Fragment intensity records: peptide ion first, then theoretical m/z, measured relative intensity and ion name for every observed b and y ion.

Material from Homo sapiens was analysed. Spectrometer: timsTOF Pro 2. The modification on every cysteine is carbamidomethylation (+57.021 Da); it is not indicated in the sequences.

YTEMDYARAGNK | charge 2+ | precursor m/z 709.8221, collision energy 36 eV
265.118|53 "b2"
318.177|37 "y3"
389.214|16 "y4"
394.161|47 "b3"
525.201|46 "b4"
616.353|41 "y6"
640.228|24 "b5"
779.416|33 "y7"
803.292|41 "b6"
894.443|100 "y8"
1025.483|36 "y9"
1030.430|39 "b8"
1154.526|34 "y10"

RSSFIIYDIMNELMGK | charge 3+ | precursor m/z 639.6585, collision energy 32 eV
335.175|35 "y3"
448.259|58 "y4"
478.241|26 "b4"
491.753|40 "b8++"
548.295|39 "b9++"
591.325|30 "b5"
663.825|49 "y11++"
691.344|37 "y6"
704.409|100 "b6"
735.358|52 "b12++"
822.385|57 "y7"
867.472|27 "b7"
935.469|26 "y8"
982.499|35 "b8"
1050.496|19 "y9"
1095.583|45 "b9"
1213.559|38 "y10"
1226.624|26 "b10"
1469.709|18 "b12"

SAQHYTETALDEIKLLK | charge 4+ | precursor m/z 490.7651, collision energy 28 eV
429.768|81 "y7++"
486.310|30 "y8++"
501.376|67 "y4"
587.257|100 "b5"
614.460|36 "y5"
688.305|34 "b6"
743.503|43 "y6"
817.348|50 "b7"
858.529|48 "y7"
971.614|45 "y8"

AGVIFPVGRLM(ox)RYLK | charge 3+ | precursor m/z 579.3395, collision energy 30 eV
228.134|13 "b3"
341.218|17 "b4"
423.260|17 "y3"
488.287|15 "b5"
579.329|17 "b11++"
579.361|26 "y4"
624.866|32 "y10++"
698.400|100 "y11++"
754.942|28 "y12++"
795.453|11 "b14++"
804.476|28 "y13++"
832.987|35 "y14++"

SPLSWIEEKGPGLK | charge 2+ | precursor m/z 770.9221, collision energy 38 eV
260.197|98 "y2"
385.208|42 "b4"
414.271|70 "y4"
471.293|91 "y5"
571.287|100 "b5"
599.388|7 "y6"
684.372|16 "b6"
728.430|59 "y7"
857.473|86 "y8"
970.557|84 "y9"
1070.552|63 "b9"
1127.573|53 "b10"
1156.636|74 "y10"
1243.668|59 "y11"
1281.647|61 "b12"

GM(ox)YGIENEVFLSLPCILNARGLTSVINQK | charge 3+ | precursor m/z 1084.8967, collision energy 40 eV
389.214|82 "y3"
425.149|83 "b4"
502.298|82 "y4"
538.233|77 "b5"
650.870|72 "y12++"
667.276|7 "b6"
781.319|30 "b7"
789.446|44 "y7"
843.970|72 "y15++"
892.496|96 "y16++"
949.038|68 "y17++"
992.554|100 "y18++"
1009.430|64 "b9"
1049.096|50 "y19++"
1122.630|76 "y20++"
1156.498|34 "b10"
1172.164|38 "y21++"
1236.686|46 "y22++"
1269.582|72 "b11"
1293.707|68 "y23++"
1358.229|36 "y24++"
1469.698|30 "b13"
1524.813|37 "y27++"
1566.751|52 "b14"

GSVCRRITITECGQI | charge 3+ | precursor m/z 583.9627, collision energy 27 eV
260.160|67 "y2"
522.293|68 "b9++"
572.816|36 "b10++"
637.338|100 "b11++"
673.864|42 "y11++"
717.353|56 "b12++"
745.864|62 "b13++"
809.893|94 "b14++"

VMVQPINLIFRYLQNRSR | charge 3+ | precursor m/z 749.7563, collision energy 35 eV
458.243|8 "b4"
620.339|31 "y9++"
668.380|69 "b6"
782.423|19 "b7"
895.507|61 "b8"
895.513|100 "y14++"
915.508|79 "b15++"
936.501|72 "y7"
959.542|62 "y15++"
1009.076|40 "y16++"
1074.597|75 "y17++"

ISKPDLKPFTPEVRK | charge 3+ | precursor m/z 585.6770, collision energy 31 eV
314.692|13 "y5++"
365.216|80 "y6++"
391.742|31 "b7++"
402.282|36 "y3"
426.271|60 "b4"
487.277|66 "y8++"
531.325|57 "y4"
551.324|35 "y9++"
564.327|18 "b10++"
607.866|43 "y10++"
628.378|89 "y5"
654.382|91 "b6"
665.380|41 "y11++"
677.374|17 "b12++"
713.906|100 "y12++"
729.425|21 "y6"
777.954|45 "y13++"
782.477|25 "b7"
821.470|17 "y14++"
876.494|9 "y7"
973.547|27 "y8"
1127.646|12 "b10"